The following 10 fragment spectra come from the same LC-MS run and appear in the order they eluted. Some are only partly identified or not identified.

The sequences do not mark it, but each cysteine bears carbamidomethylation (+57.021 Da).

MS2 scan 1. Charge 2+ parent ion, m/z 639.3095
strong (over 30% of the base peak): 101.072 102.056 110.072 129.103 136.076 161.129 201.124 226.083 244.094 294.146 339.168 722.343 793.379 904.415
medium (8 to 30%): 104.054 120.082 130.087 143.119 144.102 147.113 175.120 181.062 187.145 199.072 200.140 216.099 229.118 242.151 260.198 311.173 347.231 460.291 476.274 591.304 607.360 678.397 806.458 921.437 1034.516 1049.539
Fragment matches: none made
Interpretation: unknown

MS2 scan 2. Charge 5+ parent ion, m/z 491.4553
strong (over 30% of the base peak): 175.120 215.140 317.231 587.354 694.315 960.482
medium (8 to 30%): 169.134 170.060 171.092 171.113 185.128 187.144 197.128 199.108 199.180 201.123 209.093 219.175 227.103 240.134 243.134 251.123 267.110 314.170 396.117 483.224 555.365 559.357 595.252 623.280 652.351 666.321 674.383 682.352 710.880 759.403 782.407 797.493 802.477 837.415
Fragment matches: 175.120 = y1 +R, 317.231 = y2 +K[Methyl], 559.357 = y4 +IE, 674.383 = y5 +D, 802.477 = y6 +K, 710.880 = y11^2, 759.403 = y12^2 +P, 682.352 = y17^3, 595.252 = b6, 694.315 = b7 +V, 666.321 = a7
Interpretation: AAEHEGVIEPTQELM[Oxidation]KDIEK[Methyl]R (confidence 65%); or AAEHEGVIEPTQELM[Oxidation]KDIE[Methyl]KR (confidence 15%); or AAEHEGVIEPTQELM[Oxidation]KDIEKR[Methyl] (confidence 10%)
The peaks do not settle the modification site.

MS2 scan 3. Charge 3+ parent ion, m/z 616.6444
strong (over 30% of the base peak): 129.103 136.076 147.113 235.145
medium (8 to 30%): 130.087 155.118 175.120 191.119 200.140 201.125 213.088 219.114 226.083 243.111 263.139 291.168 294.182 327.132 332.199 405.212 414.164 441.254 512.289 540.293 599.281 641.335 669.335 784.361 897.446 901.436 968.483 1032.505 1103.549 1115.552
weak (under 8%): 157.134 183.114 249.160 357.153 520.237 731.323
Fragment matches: 175.120 = y1 +R, 540.293 = y4 +HID, 669.335 = y5 +E, 784.361 = y6 +D, 897.446 = y7 +L, 968.483 = y8 +A, 1115.552 = y9 +F, 263.139 = b2 +VY, 235.145 = a2, 332.199 = IFA internal, 357.153 = NQN internal, 136.076 = imm. Y
Interpretation: VYNQNIFALDEHIDR at M+1 (confidence 95%)
Explained intensity: 39%
Backbone bonds with an ion: 8 of 14
Protein: Branched-chain-amino-acid aminotransferase (ilvE, Q1Q504)

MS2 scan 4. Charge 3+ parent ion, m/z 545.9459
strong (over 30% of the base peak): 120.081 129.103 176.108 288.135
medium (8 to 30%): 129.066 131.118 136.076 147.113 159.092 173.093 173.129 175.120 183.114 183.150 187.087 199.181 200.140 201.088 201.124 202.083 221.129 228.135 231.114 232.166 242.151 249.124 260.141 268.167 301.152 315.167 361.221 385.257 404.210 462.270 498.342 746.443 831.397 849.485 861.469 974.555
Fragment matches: none made
Interpretation: unassigned

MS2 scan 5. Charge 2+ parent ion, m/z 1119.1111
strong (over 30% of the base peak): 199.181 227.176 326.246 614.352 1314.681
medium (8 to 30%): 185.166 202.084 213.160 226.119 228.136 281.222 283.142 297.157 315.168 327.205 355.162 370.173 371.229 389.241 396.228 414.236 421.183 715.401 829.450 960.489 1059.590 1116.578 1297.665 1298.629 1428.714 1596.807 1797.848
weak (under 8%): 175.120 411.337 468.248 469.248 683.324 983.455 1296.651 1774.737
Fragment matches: 389.241 = y3 +ELK, 614.352 = y5 +PQ, 715.401 = y6 +T, 829.450 = y7 +N, 960.489 = y8 +M, 1116.578 = y10 +GV, 1314.681 = y12 +PT, 1428.714 = y13 +N, 1596.807 = y15 +PA, 227.176 = b2 +II, 326.246 = b3 +V, 371.229 = y3-18, 1296.651 = y12-18, 1297.665 = y12-17, 199.181 = a2, 185.166 = IV-28 internal, 202.084 = NS internal, 213.160 = IV internal, 226.119 = PQ internal, 228.136 = IN internal, 283.142 = PAN internal, 297.157 = INS-18 internal, 315.168 = INS internal, 327.205 = VIN internal, 355.162 = PQE internal, 370.173 = NSPA internal, 414.236 = VINS internal, 468.248 = PQEL internal
Interpretation: IIVINSPANPTGVMNTPQELK at M+1 (confidence 95%)
Explained intensity: 87%
Backbone bonds with an ion: 11 of 20

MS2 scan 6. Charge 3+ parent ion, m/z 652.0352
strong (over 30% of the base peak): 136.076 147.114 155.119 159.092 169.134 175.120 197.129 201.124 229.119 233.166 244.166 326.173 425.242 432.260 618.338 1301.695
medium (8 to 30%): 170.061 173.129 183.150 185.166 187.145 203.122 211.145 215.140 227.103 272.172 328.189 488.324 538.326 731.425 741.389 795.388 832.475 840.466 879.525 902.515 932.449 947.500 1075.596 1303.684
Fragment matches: 175.120 = y1 +R, 432.260 = y4 +GLS, 618.338 = y5 +W, 731.425 = y6 +L, 832.475 = y7 +T, 947.500 = y8 +D, 1075.596 = y9 +K, 1301.695 = y11 +PE, 211.145 = b2 +IP, 538.326 = b5 +VEV, 183.150 = a2, 326.173 = PVE internal, 328.189 = VEV internal, 425.242 = PVEV internal, 159.092 = imm. W
Interpretation: IPVEVIPEKDTLWGLSR at M+2 (confidence 99%)
Explained intensity: 42%
Backbone bonds with an ion: 10 of 16
Protein: pEK499-p136 HEPN domain-containing protein (KsCSTR_02480, Q1PY73)

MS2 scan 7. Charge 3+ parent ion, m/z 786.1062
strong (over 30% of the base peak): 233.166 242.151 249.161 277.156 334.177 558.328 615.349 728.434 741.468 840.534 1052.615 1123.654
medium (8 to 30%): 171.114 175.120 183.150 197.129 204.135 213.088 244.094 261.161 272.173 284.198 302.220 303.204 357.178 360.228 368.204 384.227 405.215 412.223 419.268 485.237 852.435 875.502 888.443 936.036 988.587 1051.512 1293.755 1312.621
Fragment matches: 204.135 = y2 +GK, 303.204 = y3 +V, 360.228 = y4 +G, 558.328 = y6 +PT, 615.349 = y7 +G, 728.434 = y8 +L, 875.502 = y9 +F, 988.587 = y10 +L, 936.036 = y18^2, 242.151 = b3 +AGL, 485.237 = b5 +QD, 852.435 = b8 +PNR, 357.178 = LQD internal, 368.204 = PNR internal, 412.223 = PTGVG internal
Interpretation: AGLQDPNRPIGTFLFLGPTGVGK at M+1 (confidence 99%)
Explained intensity: 36%
Backbone bonds with an ion: 11 of 22

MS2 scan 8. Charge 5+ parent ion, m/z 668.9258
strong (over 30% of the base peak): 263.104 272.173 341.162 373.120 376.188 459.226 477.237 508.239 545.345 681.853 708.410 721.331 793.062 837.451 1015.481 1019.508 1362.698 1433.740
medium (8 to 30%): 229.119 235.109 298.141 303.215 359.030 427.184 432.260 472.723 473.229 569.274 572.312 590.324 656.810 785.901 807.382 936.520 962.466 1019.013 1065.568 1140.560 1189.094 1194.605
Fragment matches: 303.215 = y2 +RK, 432.260 = y3 +E, 545.345 = y4 +I, 708.410 = y5 +Y, 837.451 = y6 +E, 936.520 = y7 +V, 1065.568 = y8 +E, 1194.605 = y9 +E, 1362.698 = y11 +PA, 681.853 = y11^2, 1433.740 = y12 +A, 785.901 = y13^2 +H, 962.466 = y16^2 +DTH, 1019.013 = y17^2 +L, 1140.560 = y19^2 +GW, 1189.094 = y20^2 +P, 793.062 = y20^3, 477.237 = b4, 590.324 = b5 +L, 459.226 = b4-18, 572.312 = b5-18, 229.119 = DL internal, 235.109 = FD-28 internal, 263.104 = FD internal, 298.141 = PAE internal, 341.162 = PGW internal, 373.120 = CPD internal, 376.188 = IFD internal, 427.184 = PAEE internal, 569.274 = PGWLD internal, 1019.508 = y17^2 M+1
Interpretation: TIFDLCPDPGWLDTHHAPAEEVEYIERK at M+2 (confidence 99%)
Explained intensity: 80%
Backbone bonds with an ion: 17 of 27

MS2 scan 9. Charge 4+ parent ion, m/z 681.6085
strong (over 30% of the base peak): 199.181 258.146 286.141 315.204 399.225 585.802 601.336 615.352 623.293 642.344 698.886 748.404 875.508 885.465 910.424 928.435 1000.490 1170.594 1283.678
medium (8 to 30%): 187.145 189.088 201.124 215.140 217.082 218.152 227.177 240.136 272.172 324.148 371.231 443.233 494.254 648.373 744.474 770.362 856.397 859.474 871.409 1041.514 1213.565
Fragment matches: 218.152 = y2 +AK, 315.204 = y3 +P, 601.336 = y7, 748.404 = y8 +F, 885.465 = y9 +H, 443.233 = y9^2, 1000.490 = y10 +D, 1170.594 = y12 +GI, 585.802 = y12^2, 1283.678 = y13 +I, 642.344 = y13^2, 698.886 = y14^2 +I, 494.254 = b4, 623.293 = b5 +E, 770.362 = b6 +F, 871.409 = b7 +T, 928.435 = b8 +G, 1041.514 = b9 +I, 1213.565 = b11 +N[Deamidated]G, 201.124 = y2-17, 910.424 = b8-18, 199.181 = LI-28 internal, 227.177 = LI internal, 240.136 = APA internal, 286.141 = GIN[Deamidated] internal, 324.148 = WH internal, 399.225 = IN[Deamidated]GL internal
Interpretation: GIWHEFTGIN[Deamidated]GLIIGIDHFGASAPAK at M+1 (confidence 90%)
Explained intensity: 75%
Backbone bonds with an ion: 16 of 25
Protein: Transketolase (tkt, Q1Q088)

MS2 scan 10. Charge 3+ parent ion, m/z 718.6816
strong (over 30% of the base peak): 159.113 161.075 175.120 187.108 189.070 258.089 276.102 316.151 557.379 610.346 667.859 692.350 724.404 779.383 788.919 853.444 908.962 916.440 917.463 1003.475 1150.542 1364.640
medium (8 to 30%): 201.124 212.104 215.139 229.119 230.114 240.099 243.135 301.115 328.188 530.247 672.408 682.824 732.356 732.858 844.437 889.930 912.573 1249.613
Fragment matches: 175.120 = y1 +R, 692.350 = y7, 779.383 = y8 +S, 916.440 = y9 +H, 1249.613 = y12 +VFS, 1364.640 = y13 +D, 682.824 = y13^2, 732.356 = y14^2 +V, 889.930 = y17^2 +SDL, 189.070 = b2 +GM, 276.102 = b3 +S, 1003.475 = b10, 1150.542 = b11 +F, 258.089 = b3-18, 161.075 = a2, 159.113 = SV-28 internal, 187.108 = SV internal, 201.124 = DL-28 internal, 229.119 = DL internal, 316.151 = SDL internal, 328.188 = DLV internal, 732.858 = y14^2 M+1
Interpretation: GMSVSDLVDVFSHSGAFNAGR at M+1 (confidence 99%)
Explained intensity: 55%
Backbone bonds with an ion: 12 of 20
Protein: Deoxyhypusine synthase-like protein (dys-1, Q1Q3T5)

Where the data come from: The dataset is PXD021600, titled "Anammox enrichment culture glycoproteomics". The study covers Candidatus Kuenenia stuttgartensis and Candidatus Brocadia sapporoensis. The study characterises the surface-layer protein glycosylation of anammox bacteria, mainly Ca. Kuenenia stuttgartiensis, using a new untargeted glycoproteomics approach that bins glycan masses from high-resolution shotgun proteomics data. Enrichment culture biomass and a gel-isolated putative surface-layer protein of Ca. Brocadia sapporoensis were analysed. Recorded for this sample: material: enrichment culture biomass. The protein sample was treated with trypsin for digestion. MS2 spectra: HCD, acquired on Q Exactive.